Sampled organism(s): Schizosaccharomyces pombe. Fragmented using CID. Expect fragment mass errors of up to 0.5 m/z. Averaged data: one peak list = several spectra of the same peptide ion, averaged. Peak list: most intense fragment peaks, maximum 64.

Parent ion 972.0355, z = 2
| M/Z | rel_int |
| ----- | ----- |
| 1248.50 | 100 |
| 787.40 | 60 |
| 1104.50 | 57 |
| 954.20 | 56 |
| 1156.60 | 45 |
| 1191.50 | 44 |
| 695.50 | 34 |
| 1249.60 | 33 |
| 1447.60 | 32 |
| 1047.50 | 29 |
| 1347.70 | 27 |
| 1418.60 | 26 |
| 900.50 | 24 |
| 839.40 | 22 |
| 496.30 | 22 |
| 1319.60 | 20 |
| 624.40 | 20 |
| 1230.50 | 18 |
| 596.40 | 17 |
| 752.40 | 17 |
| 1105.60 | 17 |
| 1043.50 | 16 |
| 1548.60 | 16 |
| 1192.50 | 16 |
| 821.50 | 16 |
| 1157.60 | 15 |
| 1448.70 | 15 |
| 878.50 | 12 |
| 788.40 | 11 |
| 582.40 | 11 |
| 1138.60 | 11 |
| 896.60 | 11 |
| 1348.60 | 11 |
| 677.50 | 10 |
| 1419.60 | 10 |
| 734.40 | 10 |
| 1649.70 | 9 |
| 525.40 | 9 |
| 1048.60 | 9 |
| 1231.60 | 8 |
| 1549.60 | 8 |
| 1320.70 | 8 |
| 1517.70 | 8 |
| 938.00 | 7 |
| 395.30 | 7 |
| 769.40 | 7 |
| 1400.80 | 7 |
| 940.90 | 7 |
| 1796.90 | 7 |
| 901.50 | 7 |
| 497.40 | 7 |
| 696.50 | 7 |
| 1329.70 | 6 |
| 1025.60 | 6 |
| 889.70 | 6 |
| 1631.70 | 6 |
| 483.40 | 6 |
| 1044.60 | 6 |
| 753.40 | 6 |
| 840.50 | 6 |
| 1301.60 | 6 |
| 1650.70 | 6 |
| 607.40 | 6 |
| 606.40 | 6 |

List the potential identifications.
AIGLAVAVGSGFIYQTTFK (prob. 0.99)

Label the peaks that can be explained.
1248.50 y11, 787.40 y6, 1104.50 y9, 1156.60 b13, 1191.50 y10, 695.50 b8, 1249.60 y11+i, 1447.60 b15, 1047.50 y8, 1347.70 y12, 1418.60 y13, 900.50 y7, 839.40 b10, 496.30 y4, 1319.60 b14, 624.40 y5, 1230.50 y11-H2O, 596.40 b7, 752.40 b9, 1105.60 y9+i, 1043.50 b12, 1548.60 b16, 1192.50 y10+i, 821.50 b10-H2O, 1157.60 b13+i, 1448.70 b15+i, 878.50 b11-H2O, 788.40 y6+i, 1138.60 b13-H2O, 896.60 b11, 1348.60 y12+i, 677.50 b8-H2O, 1419.60 y13+i, 734.40 b9-H2O, 1649.70 b17, 525.40 b6, 1048.60 y8+i, 1231.60 y11-H2O+i, 1549.60 b16+i, 1320.70 b14+i, 1517.70 y14, 395.30 y3, 769.40 y6-H2O, 1400.80 y13-H2O, 1796.90 b18, 901.50 y7+i, 696.50 b8+i, 1329.70 y12-H2O, 1025.60 b12-H2O, 1631.70 b17-H2O, 1044.60 b12+i, 753.40 b9+i, 840.50 b10+i, 1301.60 b14-H2O, 1650.70 b17+i, 607.40 y5-NH3, 606.40 y5-H2O